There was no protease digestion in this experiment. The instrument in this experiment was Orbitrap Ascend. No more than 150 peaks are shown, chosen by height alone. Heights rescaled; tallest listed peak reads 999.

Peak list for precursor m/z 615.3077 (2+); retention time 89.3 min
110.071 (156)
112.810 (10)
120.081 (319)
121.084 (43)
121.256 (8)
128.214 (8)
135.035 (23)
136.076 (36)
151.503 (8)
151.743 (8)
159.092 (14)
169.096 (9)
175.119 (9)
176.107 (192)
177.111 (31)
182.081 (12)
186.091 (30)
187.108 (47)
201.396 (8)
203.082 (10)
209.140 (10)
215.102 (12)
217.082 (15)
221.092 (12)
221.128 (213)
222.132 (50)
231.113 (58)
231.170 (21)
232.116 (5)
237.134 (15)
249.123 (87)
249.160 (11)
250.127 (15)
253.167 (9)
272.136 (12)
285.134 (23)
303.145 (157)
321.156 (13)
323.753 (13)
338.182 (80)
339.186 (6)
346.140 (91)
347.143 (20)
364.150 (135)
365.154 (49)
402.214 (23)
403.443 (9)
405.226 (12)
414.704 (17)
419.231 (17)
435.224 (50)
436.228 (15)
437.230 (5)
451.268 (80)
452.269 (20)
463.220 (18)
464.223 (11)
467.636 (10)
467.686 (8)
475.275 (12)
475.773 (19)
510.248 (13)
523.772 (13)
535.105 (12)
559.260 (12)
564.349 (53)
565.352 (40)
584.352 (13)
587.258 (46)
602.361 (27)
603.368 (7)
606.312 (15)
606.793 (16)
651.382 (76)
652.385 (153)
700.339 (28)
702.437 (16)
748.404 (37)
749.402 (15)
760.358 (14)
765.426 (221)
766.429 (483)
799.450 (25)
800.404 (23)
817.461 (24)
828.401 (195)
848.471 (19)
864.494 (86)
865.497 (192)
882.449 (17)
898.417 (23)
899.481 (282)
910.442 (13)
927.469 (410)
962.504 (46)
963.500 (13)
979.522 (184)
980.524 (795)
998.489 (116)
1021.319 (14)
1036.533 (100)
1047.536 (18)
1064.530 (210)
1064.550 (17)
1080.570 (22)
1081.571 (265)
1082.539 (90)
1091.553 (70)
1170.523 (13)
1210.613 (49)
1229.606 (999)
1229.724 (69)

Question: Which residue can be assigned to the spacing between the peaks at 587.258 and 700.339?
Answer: gap=113.081; residue=leucine or isoleucine (L/I); residue mass=113.084

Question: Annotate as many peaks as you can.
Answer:
303.145 y2+ +HF
402.214 y3+ +V
272.136 b2+ +RD
587.258 b4+ +WE
700.339 b5+ +L
828.401 b6+ +Q
414.704 b6++
927.469 b7+ +V
1064.530 b8+ +H
285.134 y2-H2O+
910.442 b7-NH3+
559.260 a4+
800.404 a6+
1036.533 a8+
606.793 precursor-NH3++
1229.606 precursor+
110.071 immonium H
120.081 immonium F
159.092 immonium W
121.084 immonium F isotope

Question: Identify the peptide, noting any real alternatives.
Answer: RDWELQVHF, 0.99
Likely also present: FTDVNSILRY/2 at m/z 614.32, with y1+ 182.081, b2+ 249.123, y2+ 338.182, b3+ 364.150, y3+ 451.268, b4+ 463.220, y4+ 564.349, y5+ 651.382, y6+ 765.426, y7+ 864.494, y8+ 979.522, y9+ 1080.570